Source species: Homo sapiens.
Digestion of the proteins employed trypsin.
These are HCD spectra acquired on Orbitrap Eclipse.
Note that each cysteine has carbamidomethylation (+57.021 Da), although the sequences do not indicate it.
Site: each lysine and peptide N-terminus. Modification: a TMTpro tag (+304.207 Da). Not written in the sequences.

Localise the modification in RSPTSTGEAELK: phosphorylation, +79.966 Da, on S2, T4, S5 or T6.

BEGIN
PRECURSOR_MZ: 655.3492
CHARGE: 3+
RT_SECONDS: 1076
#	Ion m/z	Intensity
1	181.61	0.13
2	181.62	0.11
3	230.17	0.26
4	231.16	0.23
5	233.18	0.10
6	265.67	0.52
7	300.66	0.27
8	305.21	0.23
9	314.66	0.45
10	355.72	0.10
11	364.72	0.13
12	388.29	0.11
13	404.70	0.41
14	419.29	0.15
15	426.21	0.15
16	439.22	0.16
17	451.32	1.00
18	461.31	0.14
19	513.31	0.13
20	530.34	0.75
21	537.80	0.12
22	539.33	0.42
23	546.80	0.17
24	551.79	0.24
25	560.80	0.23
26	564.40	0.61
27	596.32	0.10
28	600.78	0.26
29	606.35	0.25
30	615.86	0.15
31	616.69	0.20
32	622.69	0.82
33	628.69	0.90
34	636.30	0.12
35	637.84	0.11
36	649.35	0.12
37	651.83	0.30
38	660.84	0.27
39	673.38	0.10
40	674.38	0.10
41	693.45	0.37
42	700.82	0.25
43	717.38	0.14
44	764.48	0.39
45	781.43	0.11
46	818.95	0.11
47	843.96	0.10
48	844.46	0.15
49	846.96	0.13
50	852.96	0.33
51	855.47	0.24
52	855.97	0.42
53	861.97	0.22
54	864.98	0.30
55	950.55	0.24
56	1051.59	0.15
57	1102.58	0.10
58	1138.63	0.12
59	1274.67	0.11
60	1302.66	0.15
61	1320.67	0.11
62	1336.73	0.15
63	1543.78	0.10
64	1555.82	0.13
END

Answer: S2 (RS[Phospho]PTSTGEAELK). The fragment evidence, b2(2+) at 314.66 and y10 at 1336.73, agrees with S2 but not with T4. When tested against b2(2+) at 314.66, y8 at 1138.63 and y10 at 1336.73, the placement at S2 holds and the placement at S5 does not. Compatible with b2(2+) at 314.66, y7 at 1051.59 and y10 at 1336.73: S2. Not compatible: T6.

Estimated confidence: 0.99
Interpreted peaks: b1(2+) at 231.16 | b2-H3PO4(2+) at 265.67 | intact tag at 305.21 | b2(2+) at 314.66 | b4-H3PO4(2+) at 364.72 | b4-H2O(2+) at 404.70 | y1 at 451.32 | b1 at 461.31 | b2-H3PO4 at 530.34 | b8-H3PO4(2+) at 551.79 | y2 at 564.40 | b8(2+) at 600.78 | prec-H3PO4(3+) at 622.69 | b9(2+) at 636.30 | prec-H2O(3+) at 649.35 | b10-H3PO4(2+) at 651.83 | y3 at 693.45 | b10(2+) at 700.82 | y4 at 764.48 | y6 at 950.55 | y7 at 1051.59 | b8-H3PO4 at 1102.58 | y8 at 1138.63 | b10-H3PO4 at 1302.66 | y10 at 1336.73